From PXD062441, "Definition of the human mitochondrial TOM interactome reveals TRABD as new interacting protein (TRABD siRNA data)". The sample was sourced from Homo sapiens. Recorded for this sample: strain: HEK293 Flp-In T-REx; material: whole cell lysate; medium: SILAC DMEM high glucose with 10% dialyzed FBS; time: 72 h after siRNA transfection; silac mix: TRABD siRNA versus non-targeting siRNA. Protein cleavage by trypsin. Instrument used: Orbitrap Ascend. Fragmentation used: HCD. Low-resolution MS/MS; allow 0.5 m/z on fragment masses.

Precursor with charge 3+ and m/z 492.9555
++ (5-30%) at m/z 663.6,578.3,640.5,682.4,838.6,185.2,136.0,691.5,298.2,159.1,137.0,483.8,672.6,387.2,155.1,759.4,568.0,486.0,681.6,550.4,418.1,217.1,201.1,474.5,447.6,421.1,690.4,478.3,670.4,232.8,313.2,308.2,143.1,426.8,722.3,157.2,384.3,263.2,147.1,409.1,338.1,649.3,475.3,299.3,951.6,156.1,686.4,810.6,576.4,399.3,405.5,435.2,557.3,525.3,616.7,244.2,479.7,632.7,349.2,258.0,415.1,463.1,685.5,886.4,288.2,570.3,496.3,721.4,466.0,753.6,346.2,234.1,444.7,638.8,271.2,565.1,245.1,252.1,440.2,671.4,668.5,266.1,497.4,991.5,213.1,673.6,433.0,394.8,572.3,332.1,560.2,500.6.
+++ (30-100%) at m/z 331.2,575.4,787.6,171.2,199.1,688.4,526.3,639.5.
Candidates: {"LSR[Label:13C(6)15N(4)]PNIFILNNR[Label:13C(6)15N(4)]": 0.99}
Modifications: a heavy SILAC label on R3 and a heavy SILAC label on R12; Monoisotopic mass: 1475.8476 Da; Error: -2.0 ppm; Intensity explained: 15%; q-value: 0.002; Protein's organism: Homo sapiens
Assignments: 185.2 is y1, 201.1 is b2, 232.8 is b4(2+), 346.2 is b6(2+), 349.2 is b3-H2O, 526.3 is y4, 578.3 is b5, 639.5 is y5, 682.4 is y11(2+), 691.5 is b6, 838.6 is b7, 951.6 is b8